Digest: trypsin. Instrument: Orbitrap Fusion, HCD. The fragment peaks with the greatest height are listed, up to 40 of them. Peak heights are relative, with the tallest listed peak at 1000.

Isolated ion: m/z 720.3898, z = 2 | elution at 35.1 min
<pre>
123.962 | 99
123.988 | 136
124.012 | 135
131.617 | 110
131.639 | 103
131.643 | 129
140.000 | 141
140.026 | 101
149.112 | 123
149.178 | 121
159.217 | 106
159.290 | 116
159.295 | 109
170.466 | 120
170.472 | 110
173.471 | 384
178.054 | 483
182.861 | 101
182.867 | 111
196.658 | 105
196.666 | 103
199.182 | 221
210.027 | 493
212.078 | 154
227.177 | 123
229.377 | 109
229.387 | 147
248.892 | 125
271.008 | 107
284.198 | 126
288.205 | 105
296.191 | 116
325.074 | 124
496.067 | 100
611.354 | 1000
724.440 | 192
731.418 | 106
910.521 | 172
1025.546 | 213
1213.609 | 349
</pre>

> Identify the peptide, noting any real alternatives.
1. ILGMDWIPPELR (99%)

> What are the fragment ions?
288.205 -> y(2) +LR, 611.354 -> y(5) +PPE, 724.440 -> y(6) +I, 910.521 -> y(7) +W, 1025.546 -> y(8) +D, 1213.609 -> y(10) +GM, 227.177 -> b(2) +IL, 284.198 -> b(3) +G, 199.182 -> a(2)

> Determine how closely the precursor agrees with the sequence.
Calculated m/z: 720.3894; error: +0.5 ppm.

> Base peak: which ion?
The ion at m/z 611.354 is y(5), corresponding to the last 5 residues (PPELR), charge 1+.

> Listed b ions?
b2 and b3.